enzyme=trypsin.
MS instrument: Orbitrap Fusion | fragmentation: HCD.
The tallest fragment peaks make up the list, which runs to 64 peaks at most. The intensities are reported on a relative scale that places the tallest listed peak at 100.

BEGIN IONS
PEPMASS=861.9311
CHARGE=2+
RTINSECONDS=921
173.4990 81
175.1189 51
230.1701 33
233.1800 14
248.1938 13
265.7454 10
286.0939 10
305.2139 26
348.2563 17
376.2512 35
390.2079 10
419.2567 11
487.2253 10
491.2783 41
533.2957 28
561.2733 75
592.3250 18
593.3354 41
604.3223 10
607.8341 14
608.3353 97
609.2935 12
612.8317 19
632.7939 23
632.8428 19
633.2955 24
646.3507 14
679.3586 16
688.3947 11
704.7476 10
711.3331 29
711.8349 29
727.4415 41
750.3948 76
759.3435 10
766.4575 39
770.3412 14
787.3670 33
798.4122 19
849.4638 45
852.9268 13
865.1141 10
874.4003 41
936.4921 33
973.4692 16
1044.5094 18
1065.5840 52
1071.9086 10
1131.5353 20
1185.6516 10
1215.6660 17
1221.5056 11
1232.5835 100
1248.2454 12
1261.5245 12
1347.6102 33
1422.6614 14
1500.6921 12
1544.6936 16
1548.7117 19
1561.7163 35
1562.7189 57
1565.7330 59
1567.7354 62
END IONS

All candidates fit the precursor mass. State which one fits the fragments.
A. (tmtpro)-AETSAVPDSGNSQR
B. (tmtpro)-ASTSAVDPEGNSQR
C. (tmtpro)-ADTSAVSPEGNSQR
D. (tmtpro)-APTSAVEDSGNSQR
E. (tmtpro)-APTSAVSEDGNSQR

C: (tmtpro)-ADTSAVSPEGNSQR.

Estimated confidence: 99%
Marked peaks: 175.1189 -> y1 +R, 390.2079 -> y3 +SQ, 561.2733 -> y5 +GN, 787.3670 -> y7 +PE, 874.4003 -> y8 +S, 973.4692 -> y9 +V, 1044.5094 -> y10 +A, 1131.5353 -> y11 +S, 1232.5835 -> y12 +T, 1347.6102 -> y13 +D, 376.2512 -> b1 +(tmtpro)-A, 491.2783 -> b2 +D, 592.3250 -> b3 +T, 679.3586 -> b4 +S, 750.3948 -> b5 +A, 849.4638 -> b6 +V, 936.4921 -> b7 +S, 487.2253 -> y4-NH3, 770.3412 -> y7-NH3, 348.2563 -> a1, 852.9268 -> p-H2O(2+), 305.2139 -> whole tag